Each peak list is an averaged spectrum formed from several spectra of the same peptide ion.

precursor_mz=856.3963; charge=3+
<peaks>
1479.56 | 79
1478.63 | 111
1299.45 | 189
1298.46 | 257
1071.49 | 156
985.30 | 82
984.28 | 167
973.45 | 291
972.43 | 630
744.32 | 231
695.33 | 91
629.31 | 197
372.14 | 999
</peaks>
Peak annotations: 372.14 is y3 | 629.31 is y6 | 744.32 is y7 | 972.43 is y9 | 1071.49 is y10 | 695.33 is b8 | 1298.46 is b14 | 1478.63 is b16-H2O | 973.45 is y9 isotope | 1299.45 is b14 isotope
Best match: VSAGPGPENSGDDDPTVVEDSVAPQK, 90%
Calculated monoisotopic mass: 2566.1671 Da; Share of listed intensity explained: 91%; Bonds covered: 7 of 25; Residues whose order the peaks leave open: V1-E8, N9-D14, P15-T16, V18-E19, S21-A23, P24-K26

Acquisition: The sample analysed here came from Zea mays. Which fragmentation method? HCD. Fragment m/z values are accurate only to about 0.5.